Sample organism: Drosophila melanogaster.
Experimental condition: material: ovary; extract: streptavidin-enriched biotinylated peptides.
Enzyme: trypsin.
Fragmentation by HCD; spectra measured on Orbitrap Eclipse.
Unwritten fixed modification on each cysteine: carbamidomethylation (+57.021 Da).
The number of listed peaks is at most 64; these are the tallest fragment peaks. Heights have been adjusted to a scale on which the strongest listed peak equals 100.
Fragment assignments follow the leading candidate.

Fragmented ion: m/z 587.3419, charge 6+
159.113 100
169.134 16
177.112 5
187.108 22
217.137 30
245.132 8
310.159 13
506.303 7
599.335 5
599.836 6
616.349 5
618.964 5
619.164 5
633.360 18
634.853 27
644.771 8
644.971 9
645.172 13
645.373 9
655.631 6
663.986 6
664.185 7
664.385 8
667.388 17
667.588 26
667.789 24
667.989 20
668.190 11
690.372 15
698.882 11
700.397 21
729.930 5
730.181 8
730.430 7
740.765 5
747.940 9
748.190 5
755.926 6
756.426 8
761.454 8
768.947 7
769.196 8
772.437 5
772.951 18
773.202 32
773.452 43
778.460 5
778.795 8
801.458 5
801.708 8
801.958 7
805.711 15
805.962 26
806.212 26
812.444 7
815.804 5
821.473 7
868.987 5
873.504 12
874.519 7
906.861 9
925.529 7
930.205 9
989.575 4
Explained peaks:
633.360,y5
761.454,y6
506.303,y8^2
599.335,y10^2
634.853,y11^2
698.882,y12^2
812.444,y14^2
868.987,y15^2
925.529,y16^2
989.575,y17^2
740.765,y19^3
778.460,y20^3
821.473,y21^3
873.504,y23^3
930.205,y25^3
187.108,b2
690.372,y12-NH3^2
159.113,a2
599.836,y10^2+i
778.795,y20^3+i
Top hit: SVIMTAKAVGVELNKKLLNLQAGEHLKPEFLK
Posterior probability: 0.99
Alternative assignments: none
Mods: none; Monoisotopic mass: 3518.0058 Da; Matched intensity: 35%; Protein match: Glutathione S-transferase D1 (GstD1, P20432); Observed mass: 3518.008 Da